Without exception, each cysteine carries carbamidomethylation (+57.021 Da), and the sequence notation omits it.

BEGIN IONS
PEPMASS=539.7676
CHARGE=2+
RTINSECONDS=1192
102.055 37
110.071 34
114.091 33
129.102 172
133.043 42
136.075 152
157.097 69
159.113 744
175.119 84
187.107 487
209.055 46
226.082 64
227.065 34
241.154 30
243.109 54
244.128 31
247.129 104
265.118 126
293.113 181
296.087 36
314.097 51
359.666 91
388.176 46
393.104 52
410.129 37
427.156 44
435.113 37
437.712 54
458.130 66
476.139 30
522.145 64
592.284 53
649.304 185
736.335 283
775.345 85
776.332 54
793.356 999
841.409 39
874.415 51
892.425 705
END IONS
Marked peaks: VG-CO internal 129.102 | VG internal 157.097 | a2 159.113 | y1 175.119 | b2 187.107 | VGS internal 244.128 | y6-H2O++ 359.666 | y7-H2O++ 388.176 | y8-H2O++ 437.712 | y4 592.284 | y5 649.304 | y6 736.335 | y7-H2O 775.345 | y7-NH3 776.332 | y7 793.356 | y8-H2O 874.415 | y8 892.425
Proposed sequence: SVVGSGSW[+15.9949]QR
Assignment confidence: 0.70

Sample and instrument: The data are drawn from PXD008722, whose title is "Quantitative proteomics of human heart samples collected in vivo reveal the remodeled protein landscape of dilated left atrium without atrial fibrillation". This one is from Homo sapiens. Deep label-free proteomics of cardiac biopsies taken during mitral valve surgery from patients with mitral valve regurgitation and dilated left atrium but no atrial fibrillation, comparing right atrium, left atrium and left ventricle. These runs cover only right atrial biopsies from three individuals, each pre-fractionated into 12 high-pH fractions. The enzyme used for digestion was trypsin. Acquisition details: instrument Q Exactive, fragmentation HCD.